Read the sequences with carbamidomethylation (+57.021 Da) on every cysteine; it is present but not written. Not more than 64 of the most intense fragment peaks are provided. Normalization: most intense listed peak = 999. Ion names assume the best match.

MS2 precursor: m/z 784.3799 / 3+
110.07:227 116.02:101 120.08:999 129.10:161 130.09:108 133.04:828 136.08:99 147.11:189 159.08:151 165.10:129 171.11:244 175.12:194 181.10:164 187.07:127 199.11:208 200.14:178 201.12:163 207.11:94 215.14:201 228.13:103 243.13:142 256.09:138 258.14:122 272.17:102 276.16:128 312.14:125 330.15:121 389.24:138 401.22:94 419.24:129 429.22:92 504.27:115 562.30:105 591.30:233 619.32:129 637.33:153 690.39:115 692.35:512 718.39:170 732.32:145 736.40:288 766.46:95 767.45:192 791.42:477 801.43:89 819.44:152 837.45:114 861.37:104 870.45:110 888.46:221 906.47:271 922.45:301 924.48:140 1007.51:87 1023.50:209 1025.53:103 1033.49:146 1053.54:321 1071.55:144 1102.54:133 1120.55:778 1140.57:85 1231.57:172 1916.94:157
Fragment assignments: 147.11 -> y1; 276.16 -> y2; 389.24 -> y3; 504.27 -> y4; 591.30 -> y5; 692.35 -> y6; 791.42 -> y7; 922.45 -> y8; 1023.50 -> y9; 1120.55 -> y10; 243.13 -> b2; 637.33 -> b6; 736.40 -> b7; 837.45 -> b8; 924.48 -> b9; 1071.55 -> b10; 1231.57 -> b11; 129.10 -> y1-18; 130.09 -> y1-17; 258.14 -> y2-18; 1102.54 -> y10-18; 562.30 -> b5-18; 619.32 -> b6-18; 718.39 -> b7-18; 819.44 -> b8-18; 906.47 -> b9-18; 1053.54 -> b10-18; 215.14 -> a2; 171.11 -> internal PT-28; 181.10 -> internal PT-18; 199.11 -> internal PT; 201.12 -> internal LS; 312.14 -> internal PTM-18; 330.15 -> internal PTM; 429.22 -> internal PTMV; 110.07 -> Imm-H; 120.08 -> Imm-F; 133.04 -> Imm-C(cam)
Candidate: ELLSHGVTSFCPTMVTSDLEK (prob. 0.99)
Modified residues: only the fixed ones; Molecular formula: C101H163N25O35S2; Monoisotopic mass: 2350.1185 Da; Intensity explained: 74%; Bonds covered: 16 of 20; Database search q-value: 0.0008; Precursor neutral mass: 2350.118 Da; Residues whose order the peaks leave open: E1-L2, L3-G6

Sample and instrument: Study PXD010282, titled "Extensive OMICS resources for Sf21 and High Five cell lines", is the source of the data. Species listed for the study: Spodoptera frugiperda and Trichoplusia ni. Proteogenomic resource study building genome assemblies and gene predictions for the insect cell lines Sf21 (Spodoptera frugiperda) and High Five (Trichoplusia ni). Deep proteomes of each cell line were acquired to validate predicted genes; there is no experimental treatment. The sample: strain: Sf21; material: cells; extract: tryptic peptides, high pH reversed-phase prefractionated; method: MaxQuant Andromeda peak list, HCD FTMS. Proteins were cut into peptides with trypsin. Fragment peaks have been charge-reduced to 1+ wherever their charge could be determined.